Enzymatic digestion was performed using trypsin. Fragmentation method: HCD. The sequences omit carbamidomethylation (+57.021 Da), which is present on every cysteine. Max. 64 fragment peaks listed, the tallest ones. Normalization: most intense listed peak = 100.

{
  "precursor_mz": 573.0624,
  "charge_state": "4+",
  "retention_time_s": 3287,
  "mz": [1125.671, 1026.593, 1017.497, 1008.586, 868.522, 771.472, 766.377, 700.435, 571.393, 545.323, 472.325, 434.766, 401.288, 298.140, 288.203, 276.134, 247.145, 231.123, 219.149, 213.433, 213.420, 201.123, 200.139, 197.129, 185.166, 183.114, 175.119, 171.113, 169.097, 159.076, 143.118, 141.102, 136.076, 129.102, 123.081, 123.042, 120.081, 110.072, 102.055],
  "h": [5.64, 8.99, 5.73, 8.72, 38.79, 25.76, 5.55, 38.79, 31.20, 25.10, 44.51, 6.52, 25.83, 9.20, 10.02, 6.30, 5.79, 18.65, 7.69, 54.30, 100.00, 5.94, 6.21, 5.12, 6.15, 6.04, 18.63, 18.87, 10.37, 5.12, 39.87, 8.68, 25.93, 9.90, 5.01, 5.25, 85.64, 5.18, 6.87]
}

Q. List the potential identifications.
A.
1) AVIGM[Oxidation]TAGATGAFVGTPAEVALIR (99%)

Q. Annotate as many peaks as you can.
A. imm F (120.081) | y4+ (472.325) | a2+ (143.118) | y6+ (700.435) | y8+ (868.522) | y5+ (571.393) | y3+ (401.288) | y7+ (771.472) | b2+ (171.113) | y1+ (175.119) | int PA (169.097) | y2+ (288.203) | int PAE (298.140) | y10+ (1026.593) | y10-H2O+ (1008.586) | int PA-CO (141.102) | int FV-CO (219.149) | imm E (102.055) | y8++ (434.766) | int GAF (276.134) | int FV (247.145) | b12+ (1017.497) | y11+ (1125.671) | int TG (159.076)

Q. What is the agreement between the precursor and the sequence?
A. Computed m/z 573.0622, giving +0.3 ppm error.